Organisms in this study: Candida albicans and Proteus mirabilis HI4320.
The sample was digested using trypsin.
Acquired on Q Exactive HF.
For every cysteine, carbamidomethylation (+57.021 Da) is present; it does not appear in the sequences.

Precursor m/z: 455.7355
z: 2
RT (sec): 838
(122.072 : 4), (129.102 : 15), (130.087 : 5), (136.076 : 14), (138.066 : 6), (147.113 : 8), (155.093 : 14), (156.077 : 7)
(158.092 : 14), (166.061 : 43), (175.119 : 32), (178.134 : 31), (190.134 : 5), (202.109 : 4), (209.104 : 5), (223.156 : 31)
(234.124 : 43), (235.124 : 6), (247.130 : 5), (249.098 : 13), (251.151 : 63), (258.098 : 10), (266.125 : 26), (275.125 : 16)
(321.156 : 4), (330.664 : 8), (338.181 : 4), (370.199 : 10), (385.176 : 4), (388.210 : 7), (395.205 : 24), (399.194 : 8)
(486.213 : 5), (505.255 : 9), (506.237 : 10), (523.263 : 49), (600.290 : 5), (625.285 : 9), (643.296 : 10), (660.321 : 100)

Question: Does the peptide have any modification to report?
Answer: No, there is none to report.

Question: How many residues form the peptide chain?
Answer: Residue count: 7.

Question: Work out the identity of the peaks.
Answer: {"imm. Y": 136.076, "y1-NH3+": 158.092, "y1+": 175.119, "a2+": 223.156, "int(HH-CO)": 247.130, "b2+": 251.151, "int(HQ)": 266.125, "int(HH)": 275.125, "y2-NH3+": 321.156, "y5++": 330.664, "y2+": 338.181, "b3-H2O+": 370.199, "b3+": 388.210, "y3+": 395.205, "y6++": 399.194, "int(HQGY)": 486.213, "y4-H2O+": 505.255, "y4-NH3+": 506.237, "y4+": 523.263, "y5-NH3+": 643.296, "y5+": 660.321}

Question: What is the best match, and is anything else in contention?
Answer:
  LHHQGYR: 99%

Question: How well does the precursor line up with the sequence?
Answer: Against the calculated m/z of 455.7357, the error is -0.5 ppm.

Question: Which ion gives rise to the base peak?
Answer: You are looking at y5+ at m/z 660.321, which corresponds to the last 5 residues (HQGYR), charge 1+.

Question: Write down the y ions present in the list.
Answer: y1, y2, y3, y4, y5 and y6.